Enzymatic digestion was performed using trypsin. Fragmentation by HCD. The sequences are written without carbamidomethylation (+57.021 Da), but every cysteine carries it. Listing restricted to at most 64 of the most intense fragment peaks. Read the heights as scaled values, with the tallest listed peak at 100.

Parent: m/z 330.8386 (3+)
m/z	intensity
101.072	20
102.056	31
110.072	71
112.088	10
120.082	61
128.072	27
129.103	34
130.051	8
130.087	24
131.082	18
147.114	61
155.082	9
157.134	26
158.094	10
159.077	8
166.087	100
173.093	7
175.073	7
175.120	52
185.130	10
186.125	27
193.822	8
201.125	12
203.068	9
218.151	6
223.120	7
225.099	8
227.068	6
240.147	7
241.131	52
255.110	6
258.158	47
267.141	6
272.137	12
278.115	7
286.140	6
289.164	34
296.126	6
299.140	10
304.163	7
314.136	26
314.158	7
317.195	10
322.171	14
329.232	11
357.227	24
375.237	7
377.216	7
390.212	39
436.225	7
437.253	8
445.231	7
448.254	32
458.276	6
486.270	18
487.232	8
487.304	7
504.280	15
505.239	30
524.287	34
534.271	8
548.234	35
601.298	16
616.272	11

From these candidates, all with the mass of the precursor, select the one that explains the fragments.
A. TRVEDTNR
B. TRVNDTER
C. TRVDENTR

A

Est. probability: 99%
Assignments: 102.056: E immonium, 112.088: R-17 immonium, 158.094: y1-17, 175.120: y1, 240.147: b2-18, 241.131: b2-17, 258.158: b2, 272.137: y2-17, 289.164: y2, 329.232: a3, 357.227: b3, 390.212: y3, 436.225: y7-18^2+, 445.231: y7^2+, 458.276: a4, 486.270: b4, 487.232: y4-18, 505.239: y4, 601.298: b5, 616.272: y5-18